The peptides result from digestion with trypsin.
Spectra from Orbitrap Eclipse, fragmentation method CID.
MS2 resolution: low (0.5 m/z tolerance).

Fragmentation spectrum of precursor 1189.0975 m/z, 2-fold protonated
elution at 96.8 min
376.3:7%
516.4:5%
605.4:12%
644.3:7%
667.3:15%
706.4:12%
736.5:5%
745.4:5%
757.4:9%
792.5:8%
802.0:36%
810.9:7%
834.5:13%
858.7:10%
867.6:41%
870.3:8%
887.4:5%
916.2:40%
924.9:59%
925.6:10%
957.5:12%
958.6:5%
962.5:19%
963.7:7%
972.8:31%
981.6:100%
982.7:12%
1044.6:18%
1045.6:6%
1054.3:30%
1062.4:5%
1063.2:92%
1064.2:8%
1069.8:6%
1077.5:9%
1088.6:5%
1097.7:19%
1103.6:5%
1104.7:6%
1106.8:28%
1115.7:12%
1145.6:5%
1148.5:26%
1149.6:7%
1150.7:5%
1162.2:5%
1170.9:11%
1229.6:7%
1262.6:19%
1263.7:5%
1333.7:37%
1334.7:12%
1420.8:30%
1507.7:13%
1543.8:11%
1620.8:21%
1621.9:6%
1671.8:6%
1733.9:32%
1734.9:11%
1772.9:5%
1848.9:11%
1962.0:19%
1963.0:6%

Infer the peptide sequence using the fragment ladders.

The precursor's neutral mass is 2376.180 Da, given m/z 1189.0975 and charge 2+.

y series | from C-terminus | start H2O + H+ (19.018):
y(n) 644.3: +625.3 = a stretch that the mass alone does not identify
y(n) 757.4: +113.1 = L/I
y(n) 870.3: +112.9 = L/I
y(n) 957.5: +87.2 = S
y(n) 1044.6: +87.1 = S
y(n) 1115.7: +71.1 = A
y(n) 1229.6: +113.9 = N
y(n) 1543.8: +314.2 = tentatively Q + W, order unknown
y(n) 1671.8: +128.0 = Q
y(n) 1772.9: +101.1 = T
Last y -> MH+ (whole peptide): 604.3 = tentatively H + Y, or N + W, after taking off the terminal +304.21, order unknown

b series read N-terminus first; origin at a proton (1.007):
b1 376.3: +375.3 = A with the terminal +304.21
b(n) 605.4: +229.1 = tentatively D + N, or Q + T, order unknown
b(n) 706.4: +101.0 = T
b(n) 834.5: +128.1 = Q
b(n) 962.5: +128.0 = Q
b(n) 1077.5: +115.0 = D
b(n) 1148.5: +71.0 = A
b(n) 1262.6: +114.1 = N
b(n) 1333.7: +71.1 = A
b(n) 1420.8: +87.1 = S
b(n) 1507.7: +86.9 = S
b(n) 1620.8: +113.1 = L/I
b(n) 1733.9: +113.1 = L/I
b(n) 1848.9: +115.0 = D
b(n) 1962.0: +113.1 = L/I
Step from the final b ion to the whole peptide (MH+ - H2O): 397.2 = a stretch that the mass alone does not identify

Together the steps give [+304.2071]-A<229.1>TQQDANASSLLDL<397.2>, with each open stretch written as its mass. Leu and Ile weigh the same, so both are written L.

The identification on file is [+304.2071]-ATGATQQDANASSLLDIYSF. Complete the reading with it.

TGA accounts for the 229.1 gap (calc. 229.106).
YSF accounts for the 397.2 gap (calc. 397.164).
Its calculated mass is 2376.177 Da, and the precursor gives 2376.180.

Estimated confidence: 99%
Assigned peaks: 376.3 (b1), 516.4 (b3-H2O), 605.4 (b4), 644.3 (y5), 706.4 (b5), 757.4 (y6), 834.5 (b6), 870.3 (y7), 957.5 (y8), 958.6 (y8 isotope), 962.5 (b7), 1044.6 (y9), 1045.6 (y9 isotope), 1077.5 (b8), 1115.7 (y10), 1148.5 (b9), 1149.6 (b9 isotope), 1229.6 (y11), 1262.6 (b10), 1263.7 (b10 isotope), 1333.7 (b11), 1334.7 (b11 isotope), 1420.8 (b12), 1507.7 (b13), 1543.8 (y14), 1620.8 (b14), 1621.9 (b14 isotope), 1671.8 (y15), 1733.9 (b15), 1734.9 (b15 isotope), 1772.9 (y16), 1848.9 (b16), 1962.0 (b17), 1963.0 (b17 isotope)